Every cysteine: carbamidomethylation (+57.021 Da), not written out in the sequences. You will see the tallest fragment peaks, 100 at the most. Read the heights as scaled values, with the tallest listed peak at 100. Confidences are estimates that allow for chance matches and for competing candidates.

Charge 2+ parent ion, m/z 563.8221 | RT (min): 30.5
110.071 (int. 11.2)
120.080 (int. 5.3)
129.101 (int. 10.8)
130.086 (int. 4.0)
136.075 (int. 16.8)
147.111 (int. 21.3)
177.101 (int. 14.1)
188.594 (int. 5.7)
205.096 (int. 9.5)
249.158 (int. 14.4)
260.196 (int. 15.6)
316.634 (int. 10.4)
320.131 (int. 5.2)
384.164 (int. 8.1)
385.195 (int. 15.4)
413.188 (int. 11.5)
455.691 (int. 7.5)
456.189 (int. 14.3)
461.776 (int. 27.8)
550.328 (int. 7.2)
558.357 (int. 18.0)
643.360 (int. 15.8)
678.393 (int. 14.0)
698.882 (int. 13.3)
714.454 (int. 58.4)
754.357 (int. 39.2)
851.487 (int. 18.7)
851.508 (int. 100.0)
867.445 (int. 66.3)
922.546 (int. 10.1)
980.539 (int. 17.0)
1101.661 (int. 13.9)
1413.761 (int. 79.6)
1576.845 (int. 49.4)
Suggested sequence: GFAHGVGQIIK (firm)
Elemental formula: C52H83N15O13
Calculated monoisotopic mass: 1125.6295 Da
Precursor mass error: +0.2 ppm
Intensity explained: 61%
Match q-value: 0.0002
Protein: Citrate transport protein (sea, Q7KSQ0)
Position in protein: 171-181
Precursor neutral mass: 1125.630 Da
Stretches of unproven order: G1-F2, G5-V6, G7-Q8
Assignments: 110.07 [imm H], 120.08 [imm F], 129.10 [y1-H2O], 130.09 [y1-NH3], 147.11 [y1], 177.10 [a2], 205.10 [b2], 260.20 [y2], 385.20 [a4], 413.19 [b4], 461.78 [y9^2+], 558.36 [y5], 714.45 [y7], 754.36 [b8], 851.51 [y8], 867.45 [b9], 922.55 [y9], 980.54 [b10]

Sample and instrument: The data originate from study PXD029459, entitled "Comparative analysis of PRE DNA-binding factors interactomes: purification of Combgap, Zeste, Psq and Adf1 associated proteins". The sample was prepared from Drosophila melanogaster. The sample: strain: S2 cells; material: nuclear extract; extract: immunoprecipitation eluate. The peptides result from digestion with trypsin. What were the spectra measured on? Orbitrap Fusion Lumos.